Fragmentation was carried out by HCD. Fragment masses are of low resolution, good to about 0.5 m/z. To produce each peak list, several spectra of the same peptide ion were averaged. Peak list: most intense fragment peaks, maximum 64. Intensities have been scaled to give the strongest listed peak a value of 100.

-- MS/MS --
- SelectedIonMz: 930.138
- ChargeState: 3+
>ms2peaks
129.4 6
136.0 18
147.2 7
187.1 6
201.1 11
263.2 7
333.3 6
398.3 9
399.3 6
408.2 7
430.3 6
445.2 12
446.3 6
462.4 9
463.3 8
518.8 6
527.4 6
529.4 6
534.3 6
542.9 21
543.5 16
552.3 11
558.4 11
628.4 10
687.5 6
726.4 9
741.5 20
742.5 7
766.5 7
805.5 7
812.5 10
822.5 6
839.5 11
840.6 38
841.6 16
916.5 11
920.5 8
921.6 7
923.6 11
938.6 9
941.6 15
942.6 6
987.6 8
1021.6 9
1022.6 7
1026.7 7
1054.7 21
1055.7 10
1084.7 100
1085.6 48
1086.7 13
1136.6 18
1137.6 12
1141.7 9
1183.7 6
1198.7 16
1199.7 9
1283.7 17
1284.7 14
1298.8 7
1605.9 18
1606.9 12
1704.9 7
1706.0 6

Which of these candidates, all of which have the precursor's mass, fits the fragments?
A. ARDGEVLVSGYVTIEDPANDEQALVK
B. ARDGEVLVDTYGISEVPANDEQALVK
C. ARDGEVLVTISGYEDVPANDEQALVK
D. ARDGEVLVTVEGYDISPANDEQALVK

Answer: C
Matches (b and y ions) = 14 for A, 15 for B, 21 for C and 15 for D.

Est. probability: 0.99
Marked peaks:
- y10+, 1084.7
- y10+ M+1, 1085.6
- b8+, 840.6
- b10+, 1054.7
- y10++, 542.9
- b7+, 741.5
- b15+, 1605.9
- b12+, 1198.7
- b8+ M+1, 841.6
- b9+, 941.6
- b15+ M+1, 1606.9
- y5+, 558.4
- b9-H2O+, 923.6
- y8+, 916.5
- b10+ M+1, 1055.7
- b6+, 628.4
- a8+, 812.5
- b12+ M+1, 1199.7
- b11+, 1141.7
- y9+, 987.6
- a10+, 1026.7
- y12+, 1298.8
- b7+ M+1, 742.5
- y1+, 147.2
- b16+, 1704.9
- y6+, 687.5
- b5+, 529.4
- b16+ M+1, 1706.0
- y11+, 1183.7
- y4+, 430.3
- b8-H2O+, 822.5
- b9+ M+1, 942.6